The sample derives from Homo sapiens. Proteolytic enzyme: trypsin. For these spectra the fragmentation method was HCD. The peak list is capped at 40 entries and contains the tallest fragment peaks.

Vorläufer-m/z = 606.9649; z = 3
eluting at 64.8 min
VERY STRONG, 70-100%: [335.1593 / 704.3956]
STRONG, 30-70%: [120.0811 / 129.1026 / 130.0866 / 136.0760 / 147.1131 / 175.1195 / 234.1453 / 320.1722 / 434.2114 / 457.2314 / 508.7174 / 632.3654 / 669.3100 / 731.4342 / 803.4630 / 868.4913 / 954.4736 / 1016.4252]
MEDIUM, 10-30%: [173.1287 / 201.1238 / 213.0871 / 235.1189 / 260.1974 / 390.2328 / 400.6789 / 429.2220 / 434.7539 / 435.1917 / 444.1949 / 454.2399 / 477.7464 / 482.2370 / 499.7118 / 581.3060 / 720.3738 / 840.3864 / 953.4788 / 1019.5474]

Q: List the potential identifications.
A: YRHPDMSEVSNLGVSK, 99%

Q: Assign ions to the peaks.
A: 129.10 (y1-H2O), 130.09 (y1-NH3), 136.08 (Imm-Y), 147.11 (y1), 213.09 (int PD), 234.15 (y2), 235.12 (int HP), 320.17 (b2), 335.16 (b5++), 390.23 (y4), 400.68 (b6++), 435.19 (b7-H2O++), 444.19 (b7++), 457.23 (b3), 499.71 (b8-H2O++), 508.72 (b8++), 669.31 (b5), 704.40 (y7), 803.46 (y8), 1016.43 (b8), 1019.55 (y10)

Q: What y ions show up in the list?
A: y1, y2, y4, y7, y8 and y10.